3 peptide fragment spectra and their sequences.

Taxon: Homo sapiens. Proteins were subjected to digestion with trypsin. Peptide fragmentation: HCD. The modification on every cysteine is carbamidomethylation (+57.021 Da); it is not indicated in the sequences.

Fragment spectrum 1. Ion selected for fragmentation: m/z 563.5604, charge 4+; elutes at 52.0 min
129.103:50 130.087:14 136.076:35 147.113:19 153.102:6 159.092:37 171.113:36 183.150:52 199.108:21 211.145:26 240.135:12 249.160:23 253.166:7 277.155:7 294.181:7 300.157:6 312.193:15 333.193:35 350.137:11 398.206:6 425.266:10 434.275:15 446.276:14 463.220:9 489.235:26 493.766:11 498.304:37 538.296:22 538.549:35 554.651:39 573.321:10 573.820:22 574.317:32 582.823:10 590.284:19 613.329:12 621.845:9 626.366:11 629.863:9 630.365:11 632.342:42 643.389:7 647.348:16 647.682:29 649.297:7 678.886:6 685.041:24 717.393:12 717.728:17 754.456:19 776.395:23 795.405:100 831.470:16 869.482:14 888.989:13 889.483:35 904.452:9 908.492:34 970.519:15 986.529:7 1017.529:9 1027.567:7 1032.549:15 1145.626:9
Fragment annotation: 147.11 is y1+ | 333.19 is y2+ | 446.28 is y3+ | 632.34 is y5+ | 795.41 is y6+ | 398.21 is y6++ | 908.49 is y7+ | 582.82 is y9++ | 831.47 is y13++ | 554.65 is y13+++ | 888.99 is y14++ | 970.52 is y15++ | 647.35 is y15+++ | 685.04 is y16+++ | 717.39 is y17+++ | 538.30 is y17++++ | 199.11 is b2+ | 312.19 is b3+ | 590.28 is b5+ | 129.10 is y1-H2O+ | 130.09 is y1-NH3+ | 573.82 is y9-H2O++ | 574.32 is y9-NH3++ | 294.18 is b3-H2O+ | 171.11 is a2+ | 183.15 is PL-CO internal | 211.15 is PL internal | 249.16 is LY-CO internal | 277.16 is LY internal | 300.16 is GEL internal | 350.14 is YGE internal | 463.22 is IYGE internal | 489.24 is PLYD internal | 498.30 is DLRI internal | 136.08 is immonium Y | 159.09 is immonium W | 538.55 is y17++++ iso1 | 647.68 is y15+++ iso1 | 717.73 is y17+++ iso1
Possible peptides:
#1 TPLYDLRIDQKIYGELWK: 0.99
Share of listed intensity explained: 77%

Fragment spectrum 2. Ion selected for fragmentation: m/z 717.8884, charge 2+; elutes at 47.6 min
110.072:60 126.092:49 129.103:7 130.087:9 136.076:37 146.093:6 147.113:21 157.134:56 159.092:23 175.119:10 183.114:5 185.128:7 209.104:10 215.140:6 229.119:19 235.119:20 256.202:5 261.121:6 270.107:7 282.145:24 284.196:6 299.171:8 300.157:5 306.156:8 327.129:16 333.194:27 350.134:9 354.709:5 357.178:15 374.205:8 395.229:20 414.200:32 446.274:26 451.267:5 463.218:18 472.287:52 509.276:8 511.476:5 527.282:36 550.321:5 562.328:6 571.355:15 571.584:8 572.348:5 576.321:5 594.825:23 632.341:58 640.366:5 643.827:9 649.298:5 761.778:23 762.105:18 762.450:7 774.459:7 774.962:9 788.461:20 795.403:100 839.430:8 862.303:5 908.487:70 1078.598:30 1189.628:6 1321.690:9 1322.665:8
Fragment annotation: 147.11 is y1+ | 333.19 is y2+ | 446.27 is y3+ | 632.34 is y5+ | 795.40 is y6+ | 908.49 is y7+ | 1078.60 is y8+ | 1321.69 is y10+ | 229.12 is b2+ | 357.18 is b3+ | 527.28 is b4+ | 640.37 is b5+ | 129.10 is y1-H2O+ | 130.09 is y1-NH3+ | 1189.63 is y9-NH3+ | 594.83 is y9-H2O++ | 509.28 is b4-H2O+ | 256.20 is K(ac)I-CO internal | 282.15 is GEL-H2O internal | 284.20 is K(ac)I internal | 299.17 is QK(ac) internal | 300.16 is GEL internal | 350.13 is YGE internal | 414.20 is DQK(ac) internal | 463.22 is IYGE internal | 126.09 is immonium K(ac)-NH3 | 136.08 is immonium Y | 159.09 is immonium W
Possible peptides:
#1 IDQK(ac)IYGELWK: 0.99
Share of listed intensity explained: 59%

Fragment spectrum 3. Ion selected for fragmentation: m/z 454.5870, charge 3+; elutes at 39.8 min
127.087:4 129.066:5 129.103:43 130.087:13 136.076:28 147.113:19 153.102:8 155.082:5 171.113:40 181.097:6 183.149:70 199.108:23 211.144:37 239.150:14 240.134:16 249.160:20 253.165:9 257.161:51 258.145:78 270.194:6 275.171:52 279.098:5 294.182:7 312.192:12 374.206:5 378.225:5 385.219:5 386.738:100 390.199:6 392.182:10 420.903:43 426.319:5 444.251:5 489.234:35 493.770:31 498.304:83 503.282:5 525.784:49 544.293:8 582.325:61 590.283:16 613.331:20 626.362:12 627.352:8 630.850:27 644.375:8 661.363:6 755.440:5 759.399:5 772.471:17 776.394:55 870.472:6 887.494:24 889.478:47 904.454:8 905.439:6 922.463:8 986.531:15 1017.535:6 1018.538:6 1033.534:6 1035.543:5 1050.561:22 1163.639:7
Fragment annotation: 147.11 is y1+ | 275.17 is y2+ | 390.20 is y3+ | 503.28 is y4+ | 772.47 is y6+ | 386.74 is y6++ | 887.49 is y7+ | 444.25 is y7++ | 1050.56 is y8+ | 525.78 is y8++ | 1163.64 is y9+ | 582.33 is y9++ | 630.85 is y10++ | 420.90 is y10+++ | 199.11 is b2+ | 312.19 is b3+ | 590.28 is b5+ | 544.29 is b9++ | 129.10 is y1-H2O+ | 130.09 is y1-NH3+ | 257.16 is y2-H2O+ | 258.15 is y2-NH3+ | 755.44 is y6-NH3+ | 378.23 is y6-NH3++ | 870.47 is y7-NH3+ | 1033.53 is y8-NH3+ | 181.10 is b2-H2O+ | 294.18 is b3-H2O+ | 171.11 is a2+ | 183.15 is PL-CO internal | 211.14 is PL internal | 270.19 is LR internal | 279.10 is YD internal | 374.21 is PLY internal | 385.22 is DLR internal | 392.18 is LYD internal | 489.23 is PLYD internal | 498.30 is DLRI internal | 136.08 is immonium Y
Possible peptides:
#1 TPLYDLRIDQK: 0.99
Share of listed intensity explained: 76%